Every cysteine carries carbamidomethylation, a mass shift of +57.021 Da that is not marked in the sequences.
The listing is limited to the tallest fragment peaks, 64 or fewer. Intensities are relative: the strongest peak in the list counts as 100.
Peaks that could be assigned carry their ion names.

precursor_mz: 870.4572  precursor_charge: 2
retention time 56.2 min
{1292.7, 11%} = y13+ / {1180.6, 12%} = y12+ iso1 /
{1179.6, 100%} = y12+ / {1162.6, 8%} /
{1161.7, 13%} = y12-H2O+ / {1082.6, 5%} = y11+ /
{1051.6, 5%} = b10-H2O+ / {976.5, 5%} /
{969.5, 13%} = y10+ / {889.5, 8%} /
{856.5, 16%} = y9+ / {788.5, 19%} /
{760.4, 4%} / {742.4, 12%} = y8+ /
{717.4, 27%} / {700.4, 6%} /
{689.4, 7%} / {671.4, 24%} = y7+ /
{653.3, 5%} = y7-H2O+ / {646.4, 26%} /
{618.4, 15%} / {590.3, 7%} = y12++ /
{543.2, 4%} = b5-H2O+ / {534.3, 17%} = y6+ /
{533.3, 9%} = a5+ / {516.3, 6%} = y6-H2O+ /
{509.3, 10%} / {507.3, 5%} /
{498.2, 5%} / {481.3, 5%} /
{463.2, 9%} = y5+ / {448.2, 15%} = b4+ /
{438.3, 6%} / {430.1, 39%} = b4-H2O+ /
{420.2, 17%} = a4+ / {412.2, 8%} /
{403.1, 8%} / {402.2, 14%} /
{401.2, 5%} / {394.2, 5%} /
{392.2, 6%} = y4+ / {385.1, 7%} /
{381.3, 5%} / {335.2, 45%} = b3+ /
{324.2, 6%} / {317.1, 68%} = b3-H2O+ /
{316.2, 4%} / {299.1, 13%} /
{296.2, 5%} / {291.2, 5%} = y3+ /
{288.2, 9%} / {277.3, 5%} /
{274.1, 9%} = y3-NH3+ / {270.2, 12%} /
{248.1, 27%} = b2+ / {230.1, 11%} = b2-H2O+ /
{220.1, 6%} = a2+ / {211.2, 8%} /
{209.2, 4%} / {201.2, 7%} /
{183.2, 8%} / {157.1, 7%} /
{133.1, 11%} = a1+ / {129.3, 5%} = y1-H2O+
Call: CSSLLPLLNAHAATSGK (confidence 99%)
Theoretical neutral mass: 1738.9036 Da
Precursor error: -2.2 ppm
Bonds covered: 13 of 16
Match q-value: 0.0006

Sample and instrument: The origin of the sample is Homo sapiens. Sample details: run type: fraction series; strain: HCCLM3; material: cultured cells; health: hepatocellular carcinoma; medium: DMEM with 10% fetal bovine serum; extract: whole-cell lysate tryptic peptides, high-pH reversed-phase fractionated; fraction: 1. Peptides were generated by digestion with trypsin. The instrument was Q Exactive HF, and the fragmentation method was HCD. MS2 resolution: low (0.5 m/z tolerance).